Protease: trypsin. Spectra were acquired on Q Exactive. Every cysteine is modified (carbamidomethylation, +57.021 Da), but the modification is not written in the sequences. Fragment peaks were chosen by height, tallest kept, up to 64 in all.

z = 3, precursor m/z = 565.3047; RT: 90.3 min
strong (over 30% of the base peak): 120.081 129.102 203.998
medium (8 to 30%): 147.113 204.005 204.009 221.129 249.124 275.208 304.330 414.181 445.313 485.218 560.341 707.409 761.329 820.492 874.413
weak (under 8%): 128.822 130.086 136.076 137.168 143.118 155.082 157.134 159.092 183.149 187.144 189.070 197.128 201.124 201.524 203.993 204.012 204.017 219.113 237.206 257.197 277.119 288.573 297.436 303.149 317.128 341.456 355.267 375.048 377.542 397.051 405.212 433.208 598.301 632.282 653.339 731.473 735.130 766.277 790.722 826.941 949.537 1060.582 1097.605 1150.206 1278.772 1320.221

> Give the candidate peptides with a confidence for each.
LPGMQAFEIFDGIKK [confident, 99%]

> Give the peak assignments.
{"120.081": "imm F", "129.102": "y_1-H2O", "130.086": "y_1-NH3", "147.113": "y_1", "155.082": "PG internal", "183.149": "a_2", "189.070": "GM internal", "219.113": "AF internal", "249.124": "FE-CO internal", "257.197": "y_2-H2O", "275.208": "y_2", "277.119": "FE internal", "317.128": "GMQ internal", "414.181": "PGMQ internal", "433.208": "IFDG internal", "445.313": "y_4", "485.218": "PGMQA internal", "560.341": "y_5", "598.301": "b_6", "632.282": "PGMQAF internal", "707.409": "y_6", "820.492": "y_7", "874.413": "b_8", "949.537": "y_8"}